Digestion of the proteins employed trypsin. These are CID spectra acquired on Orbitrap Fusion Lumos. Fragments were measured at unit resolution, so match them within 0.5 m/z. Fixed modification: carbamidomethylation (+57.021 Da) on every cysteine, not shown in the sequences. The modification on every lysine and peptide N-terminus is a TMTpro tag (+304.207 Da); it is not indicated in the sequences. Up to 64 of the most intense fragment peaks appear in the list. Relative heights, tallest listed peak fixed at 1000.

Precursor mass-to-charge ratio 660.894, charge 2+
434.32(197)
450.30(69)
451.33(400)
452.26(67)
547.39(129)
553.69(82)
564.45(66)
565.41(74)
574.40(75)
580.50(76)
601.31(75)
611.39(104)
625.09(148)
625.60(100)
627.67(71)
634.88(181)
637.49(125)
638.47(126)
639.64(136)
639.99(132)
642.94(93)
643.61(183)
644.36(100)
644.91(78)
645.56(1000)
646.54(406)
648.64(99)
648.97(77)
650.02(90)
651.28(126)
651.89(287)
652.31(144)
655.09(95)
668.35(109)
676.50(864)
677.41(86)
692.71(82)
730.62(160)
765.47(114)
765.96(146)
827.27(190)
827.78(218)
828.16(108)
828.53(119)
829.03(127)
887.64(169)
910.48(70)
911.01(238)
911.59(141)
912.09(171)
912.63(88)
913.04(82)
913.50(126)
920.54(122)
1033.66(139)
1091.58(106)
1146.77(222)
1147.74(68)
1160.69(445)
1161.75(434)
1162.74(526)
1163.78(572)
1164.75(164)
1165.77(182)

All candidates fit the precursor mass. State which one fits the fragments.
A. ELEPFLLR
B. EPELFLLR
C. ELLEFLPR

Choose A, ELEPFLLR.

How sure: strong
Peak identities:
- 645.56: y5
- 887.64: y7
- 434.32: b1
- 547.39: b2
- 676.50: b3
- 920.54: b5
- 1033.66: b6
- 1146.77: b7
- 651.89: parent-H2O(2+)
- 646.54: y5+i
- 677.41: b3+i
- 1147.74: b7+i